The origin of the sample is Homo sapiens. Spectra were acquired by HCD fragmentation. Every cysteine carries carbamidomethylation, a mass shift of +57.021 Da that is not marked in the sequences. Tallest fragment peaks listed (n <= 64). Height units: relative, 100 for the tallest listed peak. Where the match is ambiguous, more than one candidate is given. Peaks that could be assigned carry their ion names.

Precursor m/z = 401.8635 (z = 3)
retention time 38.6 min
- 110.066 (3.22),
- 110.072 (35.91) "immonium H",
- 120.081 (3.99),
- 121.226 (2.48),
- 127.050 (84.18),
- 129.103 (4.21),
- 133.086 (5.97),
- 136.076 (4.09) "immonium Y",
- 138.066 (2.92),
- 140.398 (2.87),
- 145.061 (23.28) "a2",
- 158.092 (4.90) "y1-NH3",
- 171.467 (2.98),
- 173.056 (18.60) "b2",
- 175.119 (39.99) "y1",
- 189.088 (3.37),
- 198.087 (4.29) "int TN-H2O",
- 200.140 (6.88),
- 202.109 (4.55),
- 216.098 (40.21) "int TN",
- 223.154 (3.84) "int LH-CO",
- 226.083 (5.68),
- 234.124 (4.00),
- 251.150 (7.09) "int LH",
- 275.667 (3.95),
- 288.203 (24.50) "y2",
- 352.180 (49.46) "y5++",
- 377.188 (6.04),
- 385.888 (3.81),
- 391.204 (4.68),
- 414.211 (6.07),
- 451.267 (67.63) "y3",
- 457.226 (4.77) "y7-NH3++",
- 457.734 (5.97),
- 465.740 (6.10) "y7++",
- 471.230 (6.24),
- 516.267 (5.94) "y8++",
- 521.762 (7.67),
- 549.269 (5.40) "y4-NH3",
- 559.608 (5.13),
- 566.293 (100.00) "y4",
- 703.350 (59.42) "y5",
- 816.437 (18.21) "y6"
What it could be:
  GDTNLHDYLR (0.99)
Chemical formula: C51H78N16O18; Theoretical neutral mass: 1202.5680 Da; Backbone bonds with an ion: 8 of 9